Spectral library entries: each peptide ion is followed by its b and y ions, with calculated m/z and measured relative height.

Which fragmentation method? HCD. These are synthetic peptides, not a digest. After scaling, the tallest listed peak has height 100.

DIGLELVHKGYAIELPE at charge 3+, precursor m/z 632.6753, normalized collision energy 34
- 245.113;100 "y2+"
- 286.140;10 "b3+"
- 229.118;10 "b2+"
- 148.060;7 "y1+"
- 769.914;5 "b14++"
- 399.224;3 "b4+"
- 528.266;2 "b5+"
- 826.456;2 "b15++"
- 358.197;2 "y3+"
- 641.350;2 "b6+"
- 648.851;2 "b12++"
- 705.393;1 "b13++"
- 834.454;1 "y15++"
- 877.478;1 "b8+"
- 740.419;1 "b7+"
- 1296.695;1 "b12+"
- 1225.658;1 "b11+"

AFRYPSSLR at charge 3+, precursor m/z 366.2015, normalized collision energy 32
- 175.119;100 "y1+"
- 375.214;87 "b3+"
- 513.280;81 "y8++"
- 462.267;80 "y4+"
- 439.746;46 "y7++"
- 559.320;46 "y5+"
- 538.277;36 "b4+"
- 288.203;24 "y2+"
- 722.383;22 "y6+"
- 280.164;7 "y5++"
- 219.113;5 "b2+"
- 188.111;5 "b3++"
- 318.169;4 "b5++"

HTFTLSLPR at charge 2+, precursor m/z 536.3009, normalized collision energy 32
- 833.488;100 "y7+"
- 934.536;74 "y8+"
- 239.114;67 "b2+"
- 686.420;34 "y6+"
- 472.288;15 "y4+"
- 585.372;14 "y5+"
- 272.172;9 "y2+"
- 175.119;5 "y1+"
- 385.256;3 "y3+"
- 386.182;2 "b3+"
- 487.230;2 "b4+"
- 600.314;1 "b5+"
- 449.245;1 "b8++"
- 800.430;1 "b7+"
- 897.483;1 "b8+"
- 417.248;1 "y7++"

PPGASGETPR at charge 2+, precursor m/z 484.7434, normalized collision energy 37
- 774.374;100 "y8+"
- 871.427;81 "y9+"
- 436.217;52 "y9++"
- 646.315;31 "y6+"
- 717.353;29 "y7+"
- 272.172;22 "y2+"
- 559.283;17 "y5+"
- 373.219;13 "y3+"
- 175.119;7 "y1+"
- 195.113;5 "b2+"
- 502.262;3 "y4+"
- 596.267;3 "b7+"
- 323.171;3 "b4+"
- 697.315;3 "b8+"
- 252.134;2 "b3+"
- 410.203;2 "b5+"

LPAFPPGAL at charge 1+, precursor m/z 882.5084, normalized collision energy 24
- 454.266;100 "y5+"
- 751.414;10 "b8+"
- 601.334;10 "y6+"
- 526.302;9 "b5+"
- 769.424;4 "y8+"
- 429.250;4 "b4+"
- 680.377;3 "b7+"
- 672.372;1 "y7+"
- 623.355;1 "b6+"
- 211.144;1 "b2+"
- 282.181;1 "b3+"
- 357.213;1 "y4+"

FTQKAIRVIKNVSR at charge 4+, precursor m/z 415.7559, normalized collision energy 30
- 642.417;100 "y11++"
- 578.370;97 "y10++"
- 504.983;93 "y13+++"
- 262.151;67 "y2+"
- 475.262;63 "y4+"
- 361.219;62 "y3+"
- 175.119;31 "y1+"
- 542.851;21 "y9++"
- 428.614;20 "y11+++"
- 249.123;16 "b2+"
- 603.357;15 "y5+"
- 593.377;13 "b10++"
- 471.300;11 "y12+++"
- 529.329;10 "b9++"
- 486.309;10 "y8++"
- 472.787;9 "b8++"
- 302.182;6 "y5++"
- 433.935;6 "b11+++"
- 408.259;6 "y7++"
- 385.916;6 "y10+++"
- 238.135;4 "y4++"
- 706.446;4 "y12++"
- 1057.652;2 "b9+"
- 650.398;2 "b11++"
- 466.958;2 "b12+++"
- 716.441;2 "y6+"
- 181.113;2 "y3++"
- 815.510;2 "y7+"
- 358.724;2 "y6++"
- 395.920;2 "b10+++"
- 689.398;1 "b6+"
- 944.568;1 "b8+"

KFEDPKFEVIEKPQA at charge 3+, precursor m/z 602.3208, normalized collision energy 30
- 643.361;100 "y11++"
- 520.240;92 "b4+"
- 315.166;53 "y3+"
- 685.388;40 "y6+"
- 784.456;28 "y7+"
- 838.930;25 "y14++"
- 572.304;24 "y5+"
- 1060.567;19 "y9+"
- 745.388;15 "b6+"
- 443.261;14 "y4+"
- 913.499;14 "y8+"
- 765.396;13 "y13++"
- 594.835;10 "y10++"
- 511.253;10 "b8++"
- 560.787;9 "b9++"
- 276.171;8 "b2+"
- 405.213;7 "b3+"
- 446.732;6 "b7++"
- 1362.694;4 "b11+"
- 218.114;4 "y2+"
- 343.198;4 "y6++"
- 1120.567;3 "b9+"
- 700.875;3 "y12++"
- 392.732;2 "y7++"

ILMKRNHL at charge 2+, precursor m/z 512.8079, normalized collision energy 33
- 456.266;100 "y7++"
- 798.440;98 "y6+"
- 447.261;48 "b7++"
- 399.724;38 "y6++"
- 911.524;24 "y7+"
- 227.175;23 "b2+"
- 667.400;21 "y5+"
- 132.102;14 "y1+"

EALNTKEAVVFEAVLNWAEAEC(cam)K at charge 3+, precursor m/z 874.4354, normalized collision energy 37
- 307.143;100 "y2+"
- 707.303;67 "y6+"
- 507.223;63 "y4+"
- 956.505;58 "b9+"
- 1007.425;54 "y8+"
- 1055.573;51 "b10+"
- 201.087;43 "b2+"
- 636.266;42 "y5+"
- 1120.509;42 "y9+"
- 893.382;41 "y7+"
- 857.436;38 "b8+"
- 436.186;27 "y3+"
- 147.113;26 "y1+"
- 666.346;18 "b12++"
- 1219.578;17 "y10+"
- 786.399;15 "b7+"
- 657.357;11 "b6+"
- 528.290;9 "b10++"
- 1290.615;9 "y11+"
- 314.171;9 "b3+"
- 429.222;7 "b8++"
- 601.824;7 "b11++"
- 478.756;6 "b9++"
- 701.864;5 "b13++"